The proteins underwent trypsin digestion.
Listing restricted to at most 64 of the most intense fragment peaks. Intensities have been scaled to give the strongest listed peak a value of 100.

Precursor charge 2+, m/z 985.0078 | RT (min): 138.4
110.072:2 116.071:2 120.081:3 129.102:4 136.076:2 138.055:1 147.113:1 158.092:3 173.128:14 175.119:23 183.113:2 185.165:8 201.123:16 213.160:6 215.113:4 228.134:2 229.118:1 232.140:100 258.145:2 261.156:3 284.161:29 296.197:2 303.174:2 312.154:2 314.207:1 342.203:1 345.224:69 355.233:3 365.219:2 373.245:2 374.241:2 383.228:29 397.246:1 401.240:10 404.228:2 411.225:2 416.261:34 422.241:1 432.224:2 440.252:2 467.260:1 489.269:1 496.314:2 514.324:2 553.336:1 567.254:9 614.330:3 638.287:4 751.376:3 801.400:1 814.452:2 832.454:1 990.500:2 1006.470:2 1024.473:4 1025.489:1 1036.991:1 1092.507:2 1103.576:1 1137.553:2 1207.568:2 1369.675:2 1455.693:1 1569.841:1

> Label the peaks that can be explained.
y1 +R	175.119
y2 +G	232.140
y3 +L	345.224
y4 +A	416.261
y5 +C[Trioxidation]	567.254
y6 +A	638.287
y7 +L	751.376
y10 +GSE	1024.473
y11 +L	1137.553
y15	1455.693
b2 +SI	201.123
b4 +TV	401.240
b5 +I	514.324
b9	832.454
y1-NH3	158.092
y2-NH3	215.113
y10-H2O	1006.470
b2-H2O	183.113
b3-H2O	284.161
b4-H2O	383.228
b5-H2O	496.314
b6-H2O	553.336
b9-H2O	814.452
a2	173.128
a4	373.245
VI-CO internal	185.165
VI internal	213.160
IGG internal	228.134
LGS internal	258.145
ITV-H2O internal	296.197
ITV internal	314.207
imm. F	120.081

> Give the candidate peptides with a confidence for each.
{"SITVIGGGFLGSELAC[Trioxidation]ALGR": 0.90}

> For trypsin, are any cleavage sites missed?
Count: 0.

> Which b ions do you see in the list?
b2, b4, b5 and b9.